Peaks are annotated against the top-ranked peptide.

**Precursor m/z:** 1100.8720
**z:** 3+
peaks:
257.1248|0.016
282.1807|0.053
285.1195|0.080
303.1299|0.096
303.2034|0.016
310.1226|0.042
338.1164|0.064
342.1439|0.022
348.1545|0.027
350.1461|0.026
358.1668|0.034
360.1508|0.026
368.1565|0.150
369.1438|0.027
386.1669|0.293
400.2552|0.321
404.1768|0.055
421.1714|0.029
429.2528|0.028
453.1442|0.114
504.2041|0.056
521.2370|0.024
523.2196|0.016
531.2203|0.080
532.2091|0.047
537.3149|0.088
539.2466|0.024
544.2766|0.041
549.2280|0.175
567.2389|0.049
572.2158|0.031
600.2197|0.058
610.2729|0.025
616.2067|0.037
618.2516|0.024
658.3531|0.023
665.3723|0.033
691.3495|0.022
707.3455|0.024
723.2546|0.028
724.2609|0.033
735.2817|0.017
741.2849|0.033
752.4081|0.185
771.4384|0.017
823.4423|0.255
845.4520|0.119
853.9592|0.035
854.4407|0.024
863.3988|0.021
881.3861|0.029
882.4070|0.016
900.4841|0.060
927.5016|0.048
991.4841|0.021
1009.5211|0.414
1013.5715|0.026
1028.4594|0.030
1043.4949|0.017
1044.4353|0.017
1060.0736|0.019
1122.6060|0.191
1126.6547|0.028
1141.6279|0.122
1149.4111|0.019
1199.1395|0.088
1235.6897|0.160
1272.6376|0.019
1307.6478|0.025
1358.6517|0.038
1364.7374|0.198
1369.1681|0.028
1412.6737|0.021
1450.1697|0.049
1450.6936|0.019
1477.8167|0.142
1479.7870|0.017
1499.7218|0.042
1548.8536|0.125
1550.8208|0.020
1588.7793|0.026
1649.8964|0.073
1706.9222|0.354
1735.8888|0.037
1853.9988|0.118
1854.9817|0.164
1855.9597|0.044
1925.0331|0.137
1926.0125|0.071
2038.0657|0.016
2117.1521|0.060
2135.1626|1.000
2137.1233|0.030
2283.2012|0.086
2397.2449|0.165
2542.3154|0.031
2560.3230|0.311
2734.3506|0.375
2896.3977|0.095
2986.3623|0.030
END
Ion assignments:
m/z 303.2034: y3
m/z 400.2552: y4
m/z 537.3149: y5
m/z 665.3723: y6
m/z 752.4081: y7
m/z 823.4423: y8
m/z 1009.5211: y9
m/z 1122.6060: y10
m/z 1235.6897: y11
m/z 1364.7374: y12
m/z 1477.8167: y13
m/z 1548.8536: y14
m/z 1649.8964: y15
m/z 1706.9222: y16
m/z 853.9592: y16++
m/z 1853.9988: y17
m/z 927.5016: y17++
m/z 1925.0331: y18
m/z 2135.1626: y20
m/z 1141.6279: y21++
m/z 2397.2449: y22
m/z 1199.1395: y22++
m/z 2560.3230: y23
m/z 2734.3506: y24
m/z 303.1299: b3
m/z 404.1768: b4
m/z 567.2389: b5
m/z 741.2849: b6
m/z 1499.7218: b26++
m/z 845.4520: y16-NH3++
m/z 2117.1521: y20-H2O
m/z 2542.3154: y23-H2O
m/z 285.1195: b3-H2O
m/z 386.1669: b4-H2O
m/z 549.2280: b5-H2O
m/z 724.2609: b6-NH3
m/z 1149.4111: b9-NH3
m/z 539.2466: a5
m/z 282.1807: internal PLA
m/z 310.1226: internal YC[Propionamide]-CO
m/z 338.1164: internal YC[Propionamide]
m/z 429.2528: internal FPLA
m/z 453.1442: internal C[Propionamide]YD
m/z 523.2196: internal YDFP
m/z 616.2067: internal YC[Propionamide]YD
Likeliest peptide: SNTTYC[Propionamide]YDFPLAFGTALELLWASQHPGVK
Confidence: 90%
Lower-ranked matches: none close
Molecular formula: C153H222N36O44S
Calculated mass: 3299.5961 Da
Precursor error: -0.6 ppm
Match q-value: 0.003
Order not shown by the fragments: S1-T3, P10-L11, G27-K29

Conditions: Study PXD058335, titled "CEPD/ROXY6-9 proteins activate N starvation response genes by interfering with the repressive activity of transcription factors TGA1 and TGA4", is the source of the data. The biological source of the sample is Arabidopsis thaliana. The digesting enzyme was trypsin. The spectra were recorded on Q Exactive HF. Fragment m/z values are singly charged equivalents where a charge could be assigned, and as recorded otherwise.